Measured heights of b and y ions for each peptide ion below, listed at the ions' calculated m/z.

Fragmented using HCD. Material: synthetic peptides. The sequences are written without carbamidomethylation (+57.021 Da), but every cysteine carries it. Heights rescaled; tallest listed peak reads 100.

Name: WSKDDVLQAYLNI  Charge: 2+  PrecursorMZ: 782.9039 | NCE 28
246.145	100	y2
359.229	29	y3
486.743	36	b8(2+)
522.261	72	b9(2+)
603.793	41	b10(2+)
660.335	30	b11(2+)
731.336	28	b6
844.420	41	b7
972.479	44	b8
1043.516	76	b9
1206.579	78	b10
1319.663	45	b11

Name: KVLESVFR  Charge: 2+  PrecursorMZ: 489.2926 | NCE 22
175.119	4	y1
228.171	14	b2
322.187	1	y2
341.255	5	b3
375.711	1	y6(2+)
421.256	1	y3
425.245	1	y7(2+)
470.297	3	b4
508.288	12	y4
637.330	20	y5
750.414	100	y6
803.466	1	b7
849.483	62	y7

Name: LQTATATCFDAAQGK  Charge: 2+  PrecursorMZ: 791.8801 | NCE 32
147.113	13	y1
204.134	26	y2
242.150	100	b2
332.193	23	y3
343.198	35	b3
403.230	22	y4
414.235	6	b4
474.267	36	y5
589.294	25	y6
736.362	26	y7
896.393	42	y8
997.441	60	y9
1068.478	50	y10
1169.526	60	y11
1240.563	31	y12
1341.610	68	y13

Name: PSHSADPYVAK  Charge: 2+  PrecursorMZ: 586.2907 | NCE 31
147.113	38	y1
185.092	15	b2
218.150	54	y2
322.151	13	b3
428.185	13	b8(2+)
494.248	100	y9(2+)
537.764	37	y10(2+)
577.334	73	y5
595.247	65	b6
763.398	20	y7
850.430	55	y8
855.363	32	b8
987.489	16	y9

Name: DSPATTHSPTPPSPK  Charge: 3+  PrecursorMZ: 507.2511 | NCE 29
147.113	3	y1
203.066	21	b2
244.166	15	y2
263.155	6	y5(2+)
331.198	2	y3
362.205	17	y7(2+)
405.721	5	y8(2+)
474.251	8	y9(2+)
498.225	5	b10(2+)
524.775	5	y10(2+)
525.303	42	y5
575.299	24	y11(2+)
595.278	10	b12(2+)
610.817	32	y12(2+)
626.351	4	y6
659.344	100	y13(2+)
723.404	35	y7
810.436	16	y8
947.495	4	y9
1048.542	1	y10

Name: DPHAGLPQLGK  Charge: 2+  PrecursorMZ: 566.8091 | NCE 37
147.113	34	y1
204.134	74	y2
213.087	5	b2
317.218	49	y3
344.674	5	b7(2+)
350.146	25	b3
421.183	6	b4
445.277	5	y4
460.769	100	y9(2+)
478.204	6	b5
509.296	30	y10(2+)
542.330	89	y5
591.289	26	b6
655.414	8	y6
712.435	37	y7
783.472	61	y8
816.400	6	b8
920.531	12	y9

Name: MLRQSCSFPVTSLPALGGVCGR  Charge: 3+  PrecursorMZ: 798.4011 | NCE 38
175.119	13	y1
201.120	7	b3(2+)
232.140	3	y2
245.132	3	b2
392.171	4	y3
401.233	4	b3
443.732	3	y9(2+)
505.731	2	b8(2+)
529.292	2	b4
548.261	8	y5
554.257	3	b9(2+)
605.282	29	y6
616.324	2	b5
718.366	17	y7
776.354	3	b6
789.404	13	y8
838.418	2	b15(2+)
863.386	9	b7
886.456	100	y9
999.540	5	y10
1010.455	37	b8
1086.572	5	y11
1187.620	9	y12
1206.576	3	b10
1383.741	3	y14
1394.656	3	b12

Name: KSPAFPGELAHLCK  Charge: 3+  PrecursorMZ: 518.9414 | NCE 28
147.113	8	y1
157.097	2	b3(2+)
216.134	22	b2
279.147	7	y4(2+)
307.143	10	y2
314.665	7	y5(2+)
343.187	1	b7(2+)
371.207	10	y6(2+)
384.224	4	b4
407.708	3	b8(2+)
420.228	9	y3
435.729	1	y7(2+)
464.239	2	y8(2+)
464.250	2	b9(2+)
499.769	2	b10(2+)
512.766	48	y9(2+)
531.293	16	b5
557.286	16	y4
568.298	4	b11(2+)
586.300	28	y10(2+)
621.819	7	y11(2+)
624.840	3	b12(2+)
628.324	18	y5
670.345	100	y12(2+)
685.367	5	b7
704.856	10	b13(2+)
713.861	42	y13(2+)
741.408	10	y6
814.409	13	b8
870.450	3	y7
927.472	12	y8
927.493	12	b9
998.531	2	b10
1024.524	44	y9
1171.593	4	y10
1242.630	2	y11

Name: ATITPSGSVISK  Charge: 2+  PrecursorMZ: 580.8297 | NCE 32
147.113	2	y1
173.092	12	b2
234.145	4	y2
286.176	4	b3
339.195	1	y7(2+)
347.229	5	y3
387.224	18	b4
387.721	35	y8(2+)
438.245	11	y9(2+)
446.297	2	y4
533.329	1	y5
571.309	1	b6
590.351	4	y6
628.330	2	b7
677.383	10	y7
774.436	100	y8
875.483	35	y9
988.567	9	y10

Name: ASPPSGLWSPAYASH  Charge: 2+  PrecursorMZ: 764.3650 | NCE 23
156.077	2	y1
243.109	1	y2
477.209	1	y4
610.320	2	b7
645.299	3	y6
685.330	100	y13(2+)
728.846	1	y14(2+)
732.331	3	y7
796.399	1	b8
883.431	1	b9
918.410	4	y8
1031.495	1	y9
1088.516	1	y10
1214.584	1	b12
1272.601	3	y12

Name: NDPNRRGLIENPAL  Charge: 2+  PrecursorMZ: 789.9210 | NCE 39
132.102	5	y1
203.139	4	y2
230.077	4	b2
300.192	21	y3
405.702	1	b7(2+)
414.235	3	y4
462.244	2	b8(2+)
569.838	3	y10(2+)
583.307	9	b10(2+)
626.860	2	y11(2+)
640.329	6	b11(2+)
675.386	100	y12(2+)
688.855	2	b12(2+)
724.374	3	b13(2+)
982.568	2	y9